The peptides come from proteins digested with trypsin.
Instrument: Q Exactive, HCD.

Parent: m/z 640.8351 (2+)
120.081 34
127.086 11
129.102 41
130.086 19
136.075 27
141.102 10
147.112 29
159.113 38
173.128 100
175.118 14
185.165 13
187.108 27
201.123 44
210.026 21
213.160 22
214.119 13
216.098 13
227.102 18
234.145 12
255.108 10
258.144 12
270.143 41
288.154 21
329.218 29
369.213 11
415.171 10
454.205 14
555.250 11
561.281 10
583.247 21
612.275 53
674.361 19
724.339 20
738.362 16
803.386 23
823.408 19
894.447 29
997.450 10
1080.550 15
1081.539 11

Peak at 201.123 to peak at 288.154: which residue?
They sit 87.031 apart, and that matches serine (S) (residue mass 87.032).

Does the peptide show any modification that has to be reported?
No, none to report.

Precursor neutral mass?
It comes to 1279.656 Da, via (m/z − 1.00728) × 2.

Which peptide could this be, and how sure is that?
SLSVAVYNHYK (very high, 99%)

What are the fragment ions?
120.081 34 none
127.086 11 none
129.102 41 y1-H2O
130.086 19 y1-NH3
136.075 27 Imm-Y
141.102 10 none
147.112 29 y1
159.113 38 SV-CO internal
173.128 100 a2
175.118 14 none
185.165 13 none
187.108 27 SV internal
201.123 44 b2
210.026 21 none
213.160 22 none
214.119 13 none
216.098 13 none
227.102 18 none
234.145 12 none
255.108 10 none
258.144 12 SVA internal
270.143 41 b3-H2O
288.154 21 b3
329.218 29 none
369.213 11 b4-H2O
415.171 10 YNH internal
454.205 14 none
555.250 11 none
561.281 10 y4
583.247 21 none
612.275 53 none
674.361 19 none
724.339 20 y5
738.362 16 none
803.386 23 none
823.408 19 y6
894.447 29 y7
997.450 10 none
1080.550 15 y9
1081.539 11 none

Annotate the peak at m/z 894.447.
The identity of the m/z 894.447 peak is y7: the last 7 residues (AVYNHYK), charge 1+.

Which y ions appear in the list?
y1, y4, y5, y6, y7 and y9.

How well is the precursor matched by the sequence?
The calculated m/z is 640.8353, so the error is -0.3 ppm.

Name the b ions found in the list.
b2 and b3.